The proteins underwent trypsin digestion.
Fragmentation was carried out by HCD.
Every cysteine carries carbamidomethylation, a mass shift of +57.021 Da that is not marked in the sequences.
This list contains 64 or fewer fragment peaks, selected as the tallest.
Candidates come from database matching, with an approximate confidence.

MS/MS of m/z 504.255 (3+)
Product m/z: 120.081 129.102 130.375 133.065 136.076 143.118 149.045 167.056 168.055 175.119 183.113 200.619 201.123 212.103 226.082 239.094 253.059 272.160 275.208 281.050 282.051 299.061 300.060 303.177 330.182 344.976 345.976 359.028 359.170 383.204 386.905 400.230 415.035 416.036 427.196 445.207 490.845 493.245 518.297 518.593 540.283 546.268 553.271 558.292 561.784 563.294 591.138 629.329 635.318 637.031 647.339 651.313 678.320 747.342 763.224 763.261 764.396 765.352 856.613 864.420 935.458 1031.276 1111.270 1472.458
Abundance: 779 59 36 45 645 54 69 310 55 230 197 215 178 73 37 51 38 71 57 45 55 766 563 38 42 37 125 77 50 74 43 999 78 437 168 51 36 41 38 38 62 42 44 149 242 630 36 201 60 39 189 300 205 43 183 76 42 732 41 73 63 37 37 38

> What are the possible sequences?
EVFSLAVSDYPQR
Est. probability: 99%

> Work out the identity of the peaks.
| m/z | ion |
|---|---|
| 120.08 | imm. F |
| 136.08 | imm. Y |
| 175.12 | y1 |
| 200.62 | y3^2 |
| 201.12 | a2 |
| 272.16 | int SLA |
| 303.18 | y2 |
| 383.20 | y3-NH3 |
| 400.23 | y3 |
| 445.21 | b4-H2O |
| 546.27 | y4-NH3 |
| 558.29 | b5-H2O |
| 563.29 | y4 |
| 629.33 | b6-H2O |
| 647.34 | b6 |
| 678.32 | y5 |
| 747.34 | y6-H2O |
| 765.35 | y6 |
| 864.42 | y7 |
| 935.46 | y8 |

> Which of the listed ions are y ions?
y1, y2, y3, y4, y5, y6, y7 and y8.

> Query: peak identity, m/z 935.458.
That's y8 at m/z 935.458, in other words the last 8 residues (AVSDYPQR), charge 1+.

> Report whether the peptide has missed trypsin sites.
No, none.

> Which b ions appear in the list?
b6.